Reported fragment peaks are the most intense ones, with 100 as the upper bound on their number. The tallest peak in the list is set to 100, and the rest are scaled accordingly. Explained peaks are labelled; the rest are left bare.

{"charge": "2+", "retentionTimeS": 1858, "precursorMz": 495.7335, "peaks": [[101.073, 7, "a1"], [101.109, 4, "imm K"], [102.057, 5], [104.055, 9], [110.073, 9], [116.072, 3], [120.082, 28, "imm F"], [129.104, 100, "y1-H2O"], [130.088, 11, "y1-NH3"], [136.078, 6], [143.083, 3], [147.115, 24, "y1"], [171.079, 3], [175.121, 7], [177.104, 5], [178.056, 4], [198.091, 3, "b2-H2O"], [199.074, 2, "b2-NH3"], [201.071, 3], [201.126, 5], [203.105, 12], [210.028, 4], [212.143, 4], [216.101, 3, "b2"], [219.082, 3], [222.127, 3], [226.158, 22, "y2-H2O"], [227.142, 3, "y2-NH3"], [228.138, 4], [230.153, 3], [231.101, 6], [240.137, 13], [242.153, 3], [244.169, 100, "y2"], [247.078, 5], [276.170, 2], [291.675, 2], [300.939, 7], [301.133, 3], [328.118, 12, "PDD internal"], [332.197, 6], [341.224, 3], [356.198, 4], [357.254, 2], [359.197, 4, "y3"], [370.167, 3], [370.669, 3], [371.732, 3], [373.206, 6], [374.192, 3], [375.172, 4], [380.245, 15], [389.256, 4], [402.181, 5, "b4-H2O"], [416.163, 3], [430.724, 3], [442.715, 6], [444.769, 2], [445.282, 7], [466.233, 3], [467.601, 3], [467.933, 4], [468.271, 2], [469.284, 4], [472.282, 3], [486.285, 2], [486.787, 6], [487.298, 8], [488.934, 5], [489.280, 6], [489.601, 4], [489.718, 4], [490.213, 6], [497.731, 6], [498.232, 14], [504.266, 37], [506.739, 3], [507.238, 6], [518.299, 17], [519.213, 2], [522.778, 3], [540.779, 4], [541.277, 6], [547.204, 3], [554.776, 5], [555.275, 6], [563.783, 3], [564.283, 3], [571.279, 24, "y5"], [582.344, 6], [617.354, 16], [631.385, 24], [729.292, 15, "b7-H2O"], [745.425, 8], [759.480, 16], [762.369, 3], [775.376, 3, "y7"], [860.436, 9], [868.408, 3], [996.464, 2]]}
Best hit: QSGFPDDPK (very likely, 90%)
PTMs: none
Chemical formula: C43H63N11O16
Error: +7.1 ppm
Bonds covered: 5 of 8
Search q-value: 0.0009
Protein: Alpha-glucosidase (KIJ07_08160, A0ABS7V4R3)
Position in protein: 208-216
Probably mixed in: MDYHIGQK [z=2] - b2 (247.078) | y3 (332.197) | y4 (445.282) | b4 (547.204) | y5 (582.344) | y7 (860.436)

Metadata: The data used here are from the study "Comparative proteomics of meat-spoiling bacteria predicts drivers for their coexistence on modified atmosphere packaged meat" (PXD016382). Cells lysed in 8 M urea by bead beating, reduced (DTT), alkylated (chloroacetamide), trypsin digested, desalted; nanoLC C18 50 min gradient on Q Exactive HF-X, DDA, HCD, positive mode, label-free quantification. The protease here was trypsin. Mass spectrometer: Q Exactive HF-X. Fragmentation method: HCD.